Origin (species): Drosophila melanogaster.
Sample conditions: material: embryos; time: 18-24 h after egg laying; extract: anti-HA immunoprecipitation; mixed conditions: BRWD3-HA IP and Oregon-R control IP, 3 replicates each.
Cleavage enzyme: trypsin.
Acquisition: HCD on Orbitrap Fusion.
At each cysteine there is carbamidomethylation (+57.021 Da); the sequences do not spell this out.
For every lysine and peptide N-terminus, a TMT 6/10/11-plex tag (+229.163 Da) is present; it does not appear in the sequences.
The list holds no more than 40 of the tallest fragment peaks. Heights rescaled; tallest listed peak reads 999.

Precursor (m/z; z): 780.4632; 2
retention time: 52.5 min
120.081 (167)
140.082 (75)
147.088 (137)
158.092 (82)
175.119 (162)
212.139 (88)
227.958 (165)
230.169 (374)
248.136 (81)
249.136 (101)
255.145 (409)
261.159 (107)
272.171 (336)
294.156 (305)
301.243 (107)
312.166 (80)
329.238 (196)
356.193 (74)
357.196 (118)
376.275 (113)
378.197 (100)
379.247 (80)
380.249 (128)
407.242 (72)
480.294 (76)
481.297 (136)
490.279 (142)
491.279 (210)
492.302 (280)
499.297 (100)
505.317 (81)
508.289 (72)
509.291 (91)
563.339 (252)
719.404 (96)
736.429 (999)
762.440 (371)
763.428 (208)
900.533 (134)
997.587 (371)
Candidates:
1. VYAPPAQVEK (99%)
PTMs: only the fixed ones; Theoretical neutral mass: 1558.9125 Da; Error: -0.4 ppm; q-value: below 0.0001
Ion assignments: [(230.169, "intact tag"), (301.243, "a1"), (329.238, "b1"), (376.275, "y1"), (492.302, "b2"), (499.297, "y7 2+"), (505.317, "y2"), (563.339, "b3"), (900.533, "y6"), (997.587, "y7")]